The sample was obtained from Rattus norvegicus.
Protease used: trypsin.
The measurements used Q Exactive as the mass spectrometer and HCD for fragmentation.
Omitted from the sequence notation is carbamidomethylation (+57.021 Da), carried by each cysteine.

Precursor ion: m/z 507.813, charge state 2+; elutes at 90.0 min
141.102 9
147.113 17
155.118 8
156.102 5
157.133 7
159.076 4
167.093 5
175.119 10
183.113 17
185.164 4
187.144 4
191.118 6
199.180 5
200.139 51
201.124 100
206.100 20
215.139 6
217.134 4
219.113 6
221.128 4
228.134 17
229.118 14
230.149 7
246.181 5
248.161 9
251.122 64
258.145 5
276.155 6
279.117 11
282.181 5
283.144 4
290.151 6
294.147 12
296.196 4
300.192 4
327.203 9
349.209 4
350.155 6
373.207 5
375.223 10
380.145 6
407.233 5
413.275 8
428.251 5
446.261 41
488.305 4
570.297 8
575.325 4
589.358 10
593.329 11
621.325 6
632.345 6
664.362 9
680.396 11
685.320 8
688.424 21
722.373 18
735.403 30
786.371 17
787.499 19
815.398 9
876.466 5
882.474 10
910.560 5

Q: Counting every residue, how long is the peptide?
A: Number of residues: 9.

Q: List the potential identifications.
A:
1. NLVVTIVEK, 0.99

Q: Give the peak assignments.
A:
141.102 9 ?
147.113 17 y1
155.118 8 ?
156.102 5 ?
157.133 7 ?
159.076 4 ?
167.093 5 ?
175.119 10 ?
183.113 17 ?
185.164 4 ?
187.144 4 ?
191.118 6 ?
199.180 5 ?
200.139 51 a2
201.124 100 ?
206.100 20 ?
215.139 6 ?
217.134 4 ?
219.113 6 ?
221.128 4 ?
228.134 17 b2
229.118 14 ?
230.149 7 ?
246.181 5 ?
248.161 9 ?
251.122 64 ?
258.145 5 y2-H2O
276.155 6 y2
279.117 11 ?
282.181 5 int(VVT-H2O)
283.144 4 ?
290.151 6 ?
294.147 12 ?
296.196 4 ?
300.192 4 int(VVT)
327.203 9 b3
349.209 4 ?
350.155 6 ?
373.207 5 ?
375.223 10 y3
380.145 6 ?
407.233 5 ?
413.275 8 int(LVVT)
428.251 5 ?
446.261 41 ?
488.305 4 y4
570.297 8 ?
575.325 4 ?
589.358 10 y5
593.329 11 ?
621.325 6 ?
632.345 6 ?
664.362 9 ?
680.396 11 ?
685.320 8 ?
688.424 21 y6
722.373 18 ?
735.403 30 ?
786.371 17 ?
787.499 19 y7
815.398 9 ?
876.466 5 ?
882.474 10 ?
910.560 5 ?
Further peaks fit a co-eluting peptide: MFAAFPTTK, charge 2, m/z 507.26; its peaks: 248.161 = y2, 279.117 = b2, 349.209 = y3, 350.155 = b3, 446.261 = y4, 593.329 = y5, 664.362 = y6, 735.403 = y7, 882.474 = y8